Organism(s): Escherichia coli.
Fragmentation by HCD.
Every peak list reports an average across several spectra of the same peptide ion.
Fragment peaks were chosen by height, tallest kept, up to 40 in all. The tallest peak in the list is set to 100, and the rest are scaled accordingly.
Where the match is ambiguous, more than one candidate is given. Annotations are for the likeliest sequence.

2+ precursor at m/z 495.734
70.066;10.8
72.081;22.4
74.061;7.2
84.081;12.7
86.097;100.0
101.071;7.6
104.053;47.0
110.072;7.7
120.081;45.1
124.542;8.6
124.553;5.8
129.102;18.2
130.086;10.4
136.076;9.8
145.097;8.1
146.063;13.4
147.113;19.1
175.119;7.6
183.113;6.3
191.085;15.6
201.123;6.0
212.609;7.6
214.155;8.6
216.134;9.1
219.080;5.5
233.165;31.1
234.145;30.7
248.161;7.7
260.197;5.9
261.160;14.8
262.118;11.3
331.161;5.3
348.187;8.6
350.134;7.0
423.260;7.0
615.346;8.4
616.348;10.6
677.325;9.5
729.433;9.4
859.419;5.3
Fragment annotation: 147.113 -> y1 +K, 260.197 -> y2 +L, 423.260 -> y3 +Y, 859.419 -> y7, 219.080 -> b2 +MS, 129.102 -> y1-18, 130.086 -> y1-17, 191.085 -> a2, 350.134 -> int(SFD), 84.081 -> immonium K-17, 86.097 -> immonium L/I, 104.053 -> immonium M, 120.081 -> immonium F, 136.076 -> immonium Y
Possible peptides:
1) MSSFDYLK	confident, 99%
Modified residues: none; Calculated mass: 989.4528 Da; From protein: Trifunctional NAD biosynthesis/regulator protein NadR (nadR, P27278)